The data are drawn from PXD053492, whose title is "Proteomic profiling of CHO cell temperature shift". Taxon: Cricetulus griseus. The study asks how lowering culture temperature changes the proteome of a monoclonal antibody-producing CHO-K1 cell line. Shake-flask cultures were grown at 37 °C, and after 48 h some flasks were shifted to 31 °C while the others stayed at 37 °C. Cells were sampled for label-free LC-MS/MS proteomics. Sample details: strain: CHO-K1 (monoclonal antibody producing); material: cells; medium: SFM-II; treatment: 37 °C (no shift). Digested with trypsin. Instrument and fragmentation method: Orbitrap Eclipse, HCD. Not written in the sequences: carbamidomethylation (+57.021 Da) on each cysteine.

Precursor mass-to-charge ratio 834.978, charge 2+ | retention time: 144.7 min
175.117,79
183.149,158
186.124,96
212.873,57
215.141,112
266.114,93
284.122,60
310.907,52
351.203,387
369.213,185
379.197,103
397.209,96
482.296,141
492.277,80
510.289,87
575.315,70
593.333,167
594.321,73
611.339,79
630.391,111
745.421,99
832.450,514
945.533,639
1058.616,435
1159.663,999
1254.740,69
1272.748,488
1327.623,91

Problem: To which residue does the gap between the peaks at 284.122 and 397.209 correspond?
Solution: The separation is 113.087, consistent with leucine or isoleucine (L/I) at residue mass 113.084.

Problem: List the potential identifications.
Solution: EGPILTLLSDIASALR (0.99)

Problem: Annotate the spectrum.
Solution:
1159.663 → y11+
945.533 → y9+
832.450 → y8+
1272.748 → y12+
1058.616 → y10+
369.213 → a4+
593.333 → b6-H2O+
482.296 → a5+
630.391 → y6+
379.197 → b4-H2O+
745.421 → y7+
397.209 → b4+
266.114 → b3-H2O+
510.289 → b5+
492.277 → b5-H2O+
611.339 → b6+
175.117 → y1+
1254.740 → y12-H2O+
284.122 → b3+